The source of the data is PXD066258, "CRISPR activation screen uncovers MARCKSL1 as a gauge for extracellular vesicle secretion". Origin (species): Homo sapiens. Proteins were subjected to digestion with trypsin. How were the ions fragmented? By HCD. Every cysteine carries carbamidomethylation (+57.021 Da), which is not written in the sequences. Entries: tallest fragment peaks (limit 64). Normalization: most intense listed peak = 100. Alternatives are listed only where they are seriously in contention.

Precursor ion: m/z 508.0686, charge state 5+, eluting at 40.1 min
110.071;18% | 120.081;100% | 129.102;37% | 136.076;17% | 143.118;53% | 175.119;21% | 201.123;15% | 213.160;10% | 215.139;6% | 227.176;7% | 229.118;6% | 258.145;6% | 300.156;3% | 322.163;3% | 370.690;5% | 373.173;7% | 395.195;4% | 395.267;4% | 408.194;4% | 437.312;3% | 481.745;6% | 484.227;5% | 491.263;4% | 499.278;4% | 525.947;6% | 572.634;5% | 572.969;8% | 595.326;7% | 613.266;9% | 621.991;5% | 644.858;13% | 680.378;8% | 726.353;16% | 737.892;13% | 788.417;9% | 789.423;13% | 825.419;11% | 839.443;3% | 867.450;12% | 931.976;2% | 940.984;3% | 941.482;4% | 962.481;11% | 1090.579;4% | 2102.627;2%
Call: GITGVDLFGTTDAVVKHVLEGHDR
Estimated confidence: confident, 99%
PTMs: none | Explained intensity: 75% | Bonds covered: 14 of 23 | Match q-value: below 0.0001 | Residues whose order the peaks leave open: G1-L7, G9-T10, G21-D23
Peak assignments: 120.081 -> immonium F | 143.118 -> a2+ | 175.119 -> y1+ | 110.071 -> immonium H | 726.353 -> y6+ | 201.123 -> int. DL-CO | 737.892 -> y13++ | 644.858 -> y11++ | 867.450 -> y16++ | 962.481 -> y8+ | 825.419 -> y7+ | 213.160 -> int. VL | 788.417 -> y14++ | 613.266 -> y5+ | 680.378 -> y12++ | 595.326 -> y10++ | 373.173 -> int. TGVD | 215.139 -> int. IT | 481.745 -> y8++ | 229.118 -> int. DL | 525.947 -> y14+++ | 258.145 -> int. TGV | 484.227 -> y4+ | 1090.579 -> y9+ | 941.482 -> y17++ isotope | 300.156 -> int. LEG | 940.984 -> y17++ | 931.976 -> y17-H2O++